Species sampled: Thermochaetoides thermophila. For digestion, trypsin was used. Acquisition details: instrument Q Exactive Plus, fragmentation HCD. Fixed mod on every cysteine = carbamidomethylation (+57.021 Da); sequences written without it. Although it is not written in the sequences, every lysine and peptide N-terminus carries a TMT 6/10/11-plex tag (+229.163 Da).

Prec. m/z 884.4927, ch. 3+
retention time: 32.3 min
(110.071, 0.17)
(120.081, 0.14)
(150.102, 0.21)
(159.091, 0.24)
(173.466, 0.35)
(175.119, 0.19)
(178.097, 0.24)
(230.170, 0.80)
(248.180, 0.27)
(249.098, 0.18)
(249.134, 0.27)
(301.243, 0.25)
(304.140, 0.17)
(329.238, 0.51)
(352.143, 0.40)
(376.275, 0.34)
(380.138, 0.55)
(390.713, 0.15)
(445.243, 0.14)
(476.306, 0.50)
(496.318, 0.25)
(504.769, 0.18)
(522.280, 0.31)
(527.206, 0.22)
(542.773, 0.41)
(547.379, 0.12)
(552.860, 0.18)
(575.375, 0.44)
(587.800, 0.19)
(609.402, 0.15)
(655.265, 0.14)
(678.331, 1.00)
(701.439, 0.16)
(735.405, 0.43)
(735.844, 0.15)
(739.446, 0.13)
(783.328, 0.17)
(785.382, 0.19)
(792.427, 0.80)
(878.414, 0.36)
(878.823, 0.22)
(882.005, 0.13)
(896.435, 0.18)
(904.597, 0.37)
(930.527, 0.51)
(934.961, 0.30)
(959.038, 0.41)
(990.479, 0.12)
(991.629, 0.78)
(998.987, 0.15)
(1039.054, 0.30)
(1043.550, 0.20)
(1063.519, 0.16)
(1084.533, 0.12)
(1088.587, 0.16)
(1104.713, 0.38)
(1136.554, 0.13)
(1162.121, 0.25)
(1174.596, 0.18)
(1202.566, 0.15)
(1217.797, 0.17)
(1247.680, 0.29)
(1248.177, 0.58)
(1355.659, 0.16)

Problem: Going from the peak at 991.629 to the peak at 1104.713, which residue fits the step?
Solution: Observed difference: 113.084. Matching residue: leucine or isoleucine (L/I). Residue mass: 113.084.

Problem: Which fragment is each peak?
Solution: {"376.275": "y1 +K", "904.597": "y4 +GNK", "991.629": "y5 +S", "496.318": "y5^2", "1104.713": "y6 +I", "552.860": "y6^2", "1217.797": "y7 +L", "609.402": "y7^2", "739.446": "y9^2 +ME", "882.005": "y12^2 +PGM", "930.527": "y13^2 +P", "959.038": "y14^2 +G", "1039.054": "y15^2 +C", "1088.587": "y16^2 +V", "1162.121": "y17^2 +F", "329.238": "b1 +V", "476.306": "b2 +F", "575.375": "b3 +V", "735.405": "b4 +C", "792.427": "b5 +G", "1043.550": "b8 +PPG", "1174.596": "b9 +M", "301.243": "a1", "547.379": "a3", "878.823": "p-NH3^3", "120.081": "immonium F", "230.170": "intact tag"}

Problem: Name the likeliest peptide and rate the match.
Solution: VFVCGPPGMMELISGNKK (high)